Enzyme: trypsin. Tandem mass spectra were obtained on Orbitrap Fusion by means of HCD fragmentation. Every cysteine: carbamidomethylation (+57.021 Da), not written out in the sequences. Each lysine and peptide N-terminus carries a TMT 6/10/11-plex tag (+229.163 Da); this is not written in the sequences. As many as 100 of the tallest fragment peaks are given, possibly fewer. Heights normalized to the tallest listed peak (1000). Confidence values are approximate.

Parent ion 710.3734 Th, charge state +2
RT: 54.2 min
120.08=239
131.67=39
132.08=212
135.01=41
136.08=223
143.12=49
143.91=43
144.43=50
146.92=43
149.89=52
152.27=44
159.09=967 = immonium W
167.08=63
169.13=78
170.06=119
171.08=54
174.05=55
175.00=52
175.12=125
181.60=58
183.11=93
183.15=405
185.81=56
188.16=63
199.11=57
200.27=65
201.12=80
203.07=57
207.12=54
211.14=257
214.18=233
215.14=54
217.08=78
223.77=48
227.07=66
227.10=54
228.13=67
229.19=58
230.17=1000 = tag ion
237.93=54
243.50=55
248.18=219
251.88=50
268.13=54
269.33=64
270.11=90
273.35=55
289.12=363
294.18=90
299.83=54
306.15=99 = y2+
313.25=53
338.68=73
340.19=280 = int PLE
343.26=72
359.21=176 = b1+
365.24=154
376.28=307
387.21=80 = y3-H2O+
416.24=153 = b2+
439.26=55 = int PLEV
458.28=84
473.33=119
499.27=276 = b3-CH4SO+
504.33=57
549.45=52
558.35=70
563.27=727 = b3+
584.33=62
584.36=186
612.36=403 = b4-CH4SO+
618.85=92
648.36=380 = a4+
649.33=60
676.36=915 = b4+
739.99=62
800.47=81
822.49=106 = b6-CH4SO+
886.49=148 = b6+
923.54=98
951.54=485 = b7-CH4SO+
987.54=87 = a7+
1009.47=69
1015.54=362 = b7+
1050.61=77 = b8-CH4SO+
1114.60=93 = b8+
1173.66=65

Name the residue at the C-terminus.
Threonine, written T.

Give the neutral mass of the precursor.
(m/z − 1.00728) × 2 = 1418.732 Da.

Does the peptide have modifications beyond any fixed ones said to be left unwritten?
Yes. Modification entry: oxidation on M3.

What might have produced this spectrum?
EGM(+15.99)IPLEVWT (99%)

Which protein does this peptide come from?
Phospholipase (Pld2, F1LPQ4), residues 935 to 944.

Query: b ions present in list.
b1, b2, b3, b4, b6, b7 and b8.

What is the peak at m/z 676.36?
m/z: 676.36 | Ion: b4+ | Description: the first 4 residues (EGMI), charge 1+

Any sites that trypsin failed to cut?
Zero missed sites.